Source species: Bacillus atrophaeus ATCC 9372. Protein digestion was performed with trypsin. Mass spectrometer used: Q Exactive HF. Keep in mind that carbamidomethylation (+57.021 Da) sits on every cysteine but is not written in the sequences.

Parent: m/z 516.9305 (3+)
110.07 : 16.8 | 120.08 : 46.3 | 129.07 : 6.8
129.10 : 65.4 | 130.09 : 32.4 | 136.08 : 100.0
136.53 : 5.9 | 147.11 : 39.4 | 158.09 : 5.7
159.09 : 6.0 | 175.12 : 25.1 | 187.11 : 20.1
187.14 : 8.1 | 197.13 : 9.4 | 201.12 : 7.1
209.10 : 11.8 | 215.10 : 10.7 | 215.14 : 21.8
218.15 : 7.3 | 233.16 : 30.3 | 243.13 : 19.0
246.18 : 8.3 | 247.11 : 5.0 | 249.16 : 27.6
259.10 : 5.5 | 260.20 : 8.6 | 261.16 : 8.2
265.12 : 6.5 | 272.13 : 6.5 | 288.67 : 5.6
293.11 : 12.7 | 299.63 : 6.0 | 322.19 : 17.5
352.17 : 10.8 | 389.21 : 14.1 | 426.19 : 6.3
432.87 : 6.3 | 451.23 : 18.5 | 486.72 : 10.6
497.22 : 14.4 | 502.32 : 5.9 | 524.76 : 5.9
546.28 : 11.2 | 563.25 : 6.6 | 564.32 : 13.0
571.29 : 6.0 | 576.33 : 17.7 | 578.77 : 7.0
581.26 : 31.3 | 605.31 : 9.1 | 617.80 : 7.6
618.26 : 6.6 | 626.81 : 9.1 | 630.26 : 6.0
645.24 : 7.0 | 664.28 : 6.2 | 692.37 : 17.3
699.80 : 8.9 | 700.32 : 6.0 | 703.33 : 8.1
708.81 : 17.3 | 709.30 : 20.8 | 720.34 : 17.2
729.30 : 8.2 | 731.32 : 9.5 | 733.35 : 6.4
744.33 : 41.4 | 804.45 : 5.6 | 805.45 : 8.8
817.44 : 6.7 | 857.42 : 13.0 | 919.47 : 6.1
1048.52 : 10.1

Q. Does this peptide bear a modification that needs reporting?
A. No reportable modification.

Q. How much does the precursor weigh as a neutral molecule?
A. Taking the proton mass 1.00728 off the m/z and then multiplying by 3 gives 1547.770 Da.

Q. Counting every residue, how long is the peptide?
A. 12 residues in total.

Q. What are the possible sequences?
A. AHLELQLYEYNR
How sure: 99%

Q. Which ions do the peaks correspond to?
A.
  136.08 immonium Y
  744.33 y5
  581.26 y4
  175.12 y1
  451.23 b4
  322.19 b3
  692.37 b6
  110.07 immonium H
  857.42 y6
  564.32 b5
  209.10 b2
  805.45 b7
  563.25 y4-H2O
  272.13 y2-NH3
  158.09 y1-NH3

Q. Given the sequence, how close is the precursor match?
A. Theoretical m/z 516.9317; mass error -2.3 ppm.

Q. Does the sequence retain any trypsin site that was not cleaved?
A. Zero.